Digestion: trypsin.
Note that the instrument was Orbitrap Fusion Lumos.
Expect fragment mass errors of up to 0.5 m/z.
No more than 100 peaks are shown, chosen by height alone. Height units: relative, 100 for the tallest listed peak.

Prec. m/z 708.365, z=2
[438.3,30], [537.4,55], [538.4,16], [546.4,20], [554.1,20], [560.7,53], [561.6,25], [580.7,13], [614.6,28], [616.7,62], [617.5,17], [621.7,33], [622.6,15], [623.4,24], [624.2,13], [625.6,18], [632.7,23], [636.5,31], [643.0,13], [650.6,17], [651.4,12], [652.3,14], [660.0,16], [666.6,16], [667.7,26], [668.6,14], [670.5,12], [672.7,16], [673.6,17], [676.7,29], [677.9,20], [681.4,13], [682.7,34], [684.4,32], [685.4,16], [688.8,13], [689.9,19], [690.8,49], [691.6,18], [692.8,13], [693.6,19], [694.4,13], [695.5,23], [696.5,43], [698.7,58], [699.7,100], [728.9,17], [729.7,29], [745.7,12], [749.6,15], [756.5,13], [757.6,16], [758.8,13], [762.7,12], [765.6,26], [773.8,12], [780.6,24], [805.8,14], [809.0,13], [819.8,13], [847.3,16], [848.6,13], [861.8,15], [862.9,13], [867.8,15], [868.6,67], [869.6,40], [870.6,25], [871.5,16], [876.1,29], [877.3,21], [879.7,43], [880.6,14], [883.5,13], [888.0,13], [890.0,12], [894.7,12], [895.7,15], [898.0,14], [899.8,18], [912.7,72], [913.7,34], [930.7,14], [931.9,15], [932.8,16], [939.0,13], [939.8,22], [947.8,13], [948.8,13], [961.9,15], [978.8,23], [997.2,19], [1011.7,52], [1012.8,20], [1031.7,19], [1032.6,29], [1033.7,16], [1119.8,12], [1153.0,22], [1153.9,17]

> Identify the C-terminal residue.
That is lysine (K).

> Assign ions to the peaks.
438.3 y4, 537.4 y5, 636.5 y6, 765.6 y7, 912.7 y8, 1011.7 y9, 780.6 b7, 879.7 b8, 978.8 b9, 699.7 prec-H2O^2, 538.4 y5 isotope, 880.6 b8 isotope, 913.7 y8 isotope, 1012.8 y9 isotope

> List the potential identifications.
LGSFVM[+15.9949]EVVSGFK
Certainty: 99%

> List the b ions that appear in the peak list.
b7, b8 and b9.

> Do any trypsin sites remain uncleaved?
No, none.

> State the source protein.
phosphoglucomutase (alpha-D-glucose-1,6-bisphosphate-dependent) (SELMODRAFT_118454, D8SJK1), residues 510 to 522 (other genes whose proteins hold it: 1).

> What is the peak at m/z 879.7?
What appears at m/z 879.7 is b8, namely the first 8 residues (LGSFVMEV), charge 1+.